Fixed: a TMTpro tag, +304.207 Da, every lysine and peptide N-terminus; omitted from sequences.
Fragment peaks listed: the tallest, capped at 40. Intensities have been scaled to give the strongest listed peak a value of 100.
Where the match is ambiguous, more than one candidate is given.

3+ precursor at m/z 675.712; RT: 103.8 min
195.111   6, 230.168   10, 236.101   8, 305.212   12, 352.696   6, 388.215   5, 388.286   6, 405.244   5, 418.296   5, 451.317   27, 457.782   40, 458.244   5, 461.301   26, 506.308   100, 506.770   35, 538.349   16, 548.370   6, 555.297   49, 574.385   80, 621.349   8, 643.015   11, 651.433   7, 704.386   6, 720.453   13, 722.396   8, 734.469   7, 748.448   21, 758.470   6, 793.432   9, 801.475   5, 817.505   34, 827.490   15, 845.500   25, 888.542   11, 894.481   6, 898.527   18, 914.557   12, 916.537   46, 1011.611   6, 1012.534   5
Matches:
- GVLPSSAPPPS[Phospho]LSK (confident)
Mods: phosphorylation on S11
Molecular formula: C76[13C]14H152N17[15N]4O28P
Matched intensity: 82%
Assignments: PP internal = 195.11, whole tag = 305.21, y1 = 451.32, y6-H3PO4 2+ = 457.78, y5 2+ = 458.24, b2 = 461.30, y7-H3PO4 2+ = 506.31, y6 2+ = 506.77, y2 = 538.35, y7 2+ = 555.30, b3 = 574.39, y3 = 651.43, y4-H3PO4 = 720.45, b5 = 758.47, y5-H3PO4 = 817.51, b6-H2O = 827.49, b6 = 845.50, a7 = 888.54, b7-H2O = 898.53, y6-H3PO4 = 914.56, b7 = 916.54, y7-H3PO4 = 1011.61, y6 = 1012.53

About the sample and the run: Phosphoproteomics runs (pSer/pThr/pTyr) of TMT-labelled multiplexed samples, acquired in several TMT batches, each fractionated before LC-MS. Sample conditions: fraction: 5. The proteins had been digested by trypsin. Precursor fragmentation: HCD.